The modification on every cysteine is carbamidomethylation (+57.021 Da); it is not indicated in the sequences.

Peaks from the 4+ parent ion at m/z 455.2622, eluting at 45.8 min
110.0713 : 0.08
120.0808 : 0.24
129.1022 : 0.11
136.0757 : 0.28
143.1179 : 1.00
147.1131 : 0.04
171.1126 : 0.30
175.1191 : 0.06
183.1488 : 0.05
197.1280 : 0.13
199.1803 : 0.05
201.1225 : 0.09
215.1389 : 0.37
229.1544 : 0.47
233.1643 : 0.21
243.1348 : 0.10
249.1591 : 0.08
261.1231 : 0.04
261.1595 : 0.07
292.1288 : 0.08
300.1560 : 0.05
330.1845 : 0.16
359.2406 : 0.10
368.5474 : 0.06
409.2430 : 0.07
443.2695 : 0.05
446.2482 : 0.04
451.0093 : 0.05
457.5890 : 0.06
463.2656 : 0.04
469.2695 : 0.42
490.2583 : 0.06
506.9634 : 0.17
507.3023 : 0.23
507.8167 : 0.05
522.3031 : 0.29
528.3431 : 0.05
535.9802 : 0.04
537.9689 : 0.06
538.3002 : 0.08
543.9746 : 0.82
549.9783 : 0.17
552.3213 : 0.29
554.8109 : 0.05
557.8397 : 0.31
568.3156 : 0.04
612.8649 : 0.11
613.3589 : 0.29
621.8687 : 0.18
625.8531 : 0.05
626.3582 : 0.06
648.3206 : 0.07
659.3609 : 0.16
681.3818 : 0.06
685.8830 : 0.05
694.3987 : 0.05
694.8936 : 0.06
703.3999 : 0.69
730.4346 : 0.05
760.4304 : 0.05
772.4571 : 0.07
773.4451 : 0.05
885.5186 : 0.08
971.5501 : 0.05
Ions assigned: y1 at 175.1191, y3 at 359.2406, y4 at 522.3031, y5 at 659.3609, y5(2+) at 330.1845, y7(2+) at 443.2695, y9(2+) at 557.8397, y10(2+) at 621.8687, y11(2+) at 703.3999, y11(3+) at 469.2695, y12(3+) at 506.9634, y13(3+) at 549.9783, b2 at 171.1126, b3 at 300.1560, y10-18(2+) at 612.8649, y10-17(2+) at 613.3589, y11-18(2+) at 694.3987, y11-17(2+) at 694.8936, a2 at 143.1179, prec-17(4+) at 451.0093, int(LE-28) at 215.1389, int(LE) at 243.1348, int(YQ) at 292.1288, Imm-H at 110.0713, Imm-Y at 136.0757, y12(3+) M+1 at 507.3023
ID: GLEIYQTKLLHYLAR
How sure: very high
Also possible: -
Mods: none | Formula: C85H136N22O22 | Calculated mass: 1817.0200 Da | Mass error: -0.1 ppm | Explained intensity: 59% | Backbone bonds with an ion: 10 of 14 | Neutral mass: 1817.020 Da | Residues the ladder does not order: G1-L2, T7-K8, L13-A14

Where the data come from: Recorded for this sample: run type: standard. The data were collected using HCD fragmentation. No biological sample was used; the peptides were synthesised.